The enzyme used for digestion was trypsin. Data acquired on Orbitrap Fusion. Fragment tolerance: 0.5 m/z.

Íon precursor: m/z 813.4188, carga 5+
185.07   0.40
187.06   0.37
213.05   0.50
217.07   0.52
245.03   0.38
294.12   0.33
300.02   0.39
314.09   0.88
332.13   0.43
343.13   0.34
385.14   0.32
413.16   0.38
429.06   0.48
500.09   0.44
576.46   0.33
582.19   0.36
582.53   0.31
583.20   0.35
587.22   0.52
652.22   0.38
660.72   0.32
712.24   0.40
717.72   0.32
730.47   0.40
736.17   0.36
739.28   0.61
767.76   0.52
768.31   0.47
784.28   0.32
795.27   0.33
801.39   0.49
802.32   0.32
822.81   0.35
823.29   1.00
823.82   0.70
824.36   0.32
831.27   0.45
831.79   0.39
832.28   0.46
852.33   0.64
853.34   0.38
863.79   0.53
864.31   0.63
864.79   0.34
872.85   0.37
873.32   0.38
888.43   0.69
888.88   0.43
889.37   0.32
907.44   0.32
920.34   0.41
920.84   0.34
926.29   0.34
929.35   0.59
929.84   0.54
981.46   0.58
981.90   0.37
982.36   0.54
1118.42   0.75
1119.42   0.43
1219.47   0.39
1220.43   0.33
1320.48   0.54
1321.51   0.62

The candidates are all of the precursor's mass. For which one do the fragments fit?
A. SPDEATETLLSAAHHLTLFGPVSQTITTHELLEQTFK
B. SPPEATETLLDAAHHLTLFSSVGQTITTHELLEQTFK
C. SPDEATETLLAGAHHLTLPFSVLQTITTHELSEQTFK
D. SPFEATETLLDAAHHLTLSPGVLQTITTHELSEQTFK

SPDEATETLLAGAHHLTLPFSVLQTITTHELSEQTFK, listed as C.

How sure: 0.99
Assigned peaks: 185.07 [b2+]; 294.12 [y2+]; 300.02 [b3+]; 429.06 [b4+]; 500.09 [b5+]; 652.22 [y5+]; 739.28 [y6+]; 831.27 [b8+]; 852.33 [y7+]; 853.34 [y7+ iso1]; 872.85 [b17++]; 929.35 [b18++]; 981.46 [y8+]; 1118.42 [y9+]; 1119.42 [y9+ iso1]; 1219.47 [y10+]; 1220.43 [y10+ iso1]; 1320.48 [y11+]